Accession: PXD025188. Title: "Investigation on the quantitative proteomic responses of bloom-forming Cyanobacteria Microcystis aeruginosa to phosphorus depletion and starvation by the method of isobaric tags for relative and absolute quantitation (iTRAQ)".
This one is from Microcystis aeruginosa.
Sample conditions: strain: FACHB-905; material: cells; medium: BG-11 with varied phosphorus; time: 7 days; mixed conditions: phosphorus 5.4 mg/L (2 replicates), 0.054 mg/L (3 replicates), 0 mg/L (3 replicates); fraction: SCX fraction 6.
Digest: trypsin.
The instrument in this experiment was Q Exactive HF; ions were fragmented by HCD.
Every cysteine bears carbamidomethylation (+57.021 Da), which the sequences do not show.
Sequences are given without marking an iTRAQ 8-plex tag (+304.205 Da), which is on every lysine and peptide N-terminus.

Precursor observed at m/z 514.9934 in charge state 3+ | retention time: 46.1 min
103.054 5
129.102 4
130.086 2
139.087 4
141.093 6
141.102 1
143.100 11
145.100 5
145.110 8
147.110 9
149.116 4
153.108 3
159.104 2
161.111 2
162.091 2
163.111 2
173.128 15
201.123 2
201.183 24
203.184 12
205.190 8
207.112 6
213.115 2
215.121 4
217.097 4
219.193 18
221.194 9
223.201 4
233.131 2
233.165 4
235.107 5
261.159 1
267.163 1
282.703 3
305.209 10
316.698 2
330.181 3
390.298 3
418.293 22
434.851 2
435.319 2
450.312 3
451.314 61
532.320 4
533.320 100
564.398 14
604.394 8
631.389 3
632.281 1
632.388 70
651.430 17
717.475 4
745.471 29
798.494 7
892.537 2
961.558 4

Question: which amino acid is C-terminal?
K, lysine.

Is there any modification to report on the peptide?
No, none to report.

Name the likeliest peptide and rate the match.
  IDVLFSLK, probability 99%

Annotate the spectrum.
173.128 [internal SL-CO]; 201.123 [internal SL]; 207.112 [internal FS-CO]; 217.097 [internal FS-H2O]; 233.165 [internal LF-CO]; 235.107 [internal FS]; 261.159 [internal LF]; 282.703 [y2^2]; 305.209 [cleaved tag]; 390.298 [a1]; 418.293 [b1]; 451.314 [y1]; 533.320 [b2]; 564.398 [y2]; 604.394 [a3]; 632.388 [b3]; 651.430 [y3]; 717.475 [a4]; 745.471 [b4]; 798.494 [y4]; 892.537 [b5]; 961.558 [b6-H2O]

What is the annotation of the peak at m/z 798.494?
m/z 798.494 is due to y4, that is, the last 4 residues (FSLK), charge 1+.

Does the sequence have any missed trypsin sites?
No missed cleavages.

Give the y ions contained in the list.
y1, y2, y3 and y4.